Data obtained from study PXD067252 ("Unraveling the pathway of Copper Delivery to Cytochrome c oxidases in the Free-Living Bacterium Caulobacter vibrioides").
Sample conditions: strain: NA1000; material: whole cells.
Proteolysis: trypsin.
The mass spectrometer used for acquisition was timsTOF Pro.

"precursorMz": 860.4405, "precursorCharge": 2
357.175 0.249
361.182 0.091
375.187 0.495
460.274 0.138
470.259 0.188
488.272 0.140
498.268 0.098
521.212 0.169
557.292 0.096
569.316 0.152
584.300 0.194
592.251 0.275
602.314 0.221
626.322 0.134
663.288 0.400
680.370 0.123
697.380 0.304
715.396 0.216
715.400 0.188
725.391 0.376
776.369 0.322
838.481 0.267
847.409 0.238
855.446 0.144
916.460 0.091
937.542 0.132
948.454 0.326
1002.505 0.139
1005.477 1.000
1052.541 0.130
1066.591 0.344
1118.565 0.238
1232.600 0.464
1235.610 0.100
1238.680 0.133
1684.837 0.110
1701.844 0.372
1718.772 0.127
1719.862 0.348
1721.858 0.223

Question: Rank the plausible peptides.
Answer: TTTAINLGTALAAC(cam)GER
Reliability: 99%

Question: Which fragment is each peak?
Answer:
mz,ion
361.182,y3
521.212,y4
592.251,y5
663.288,y6
776.369,y7
847.409,y8
948.454,y9
1005.477,y10
1118.565,y11
1232.600,y12
375.187,b4
488.272,b5
602.314,b6
715.400,b7
357.175,b4-H2O
470.259,b5-H2O
584.300,b6-H2O
460.274,a5
1719.862,parent

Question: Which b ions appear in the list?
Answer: b4, b5, b6 and b7.

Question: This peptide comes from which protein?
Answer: Chromosome partitioning protein ParA (parA, B8GW31), residues 21 to 37.

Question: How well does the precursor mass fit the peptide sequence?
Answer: The error is +2.5 ppm relative to the theoretical m/z of 860.4383.

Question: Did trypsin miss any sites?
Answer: No missed sites.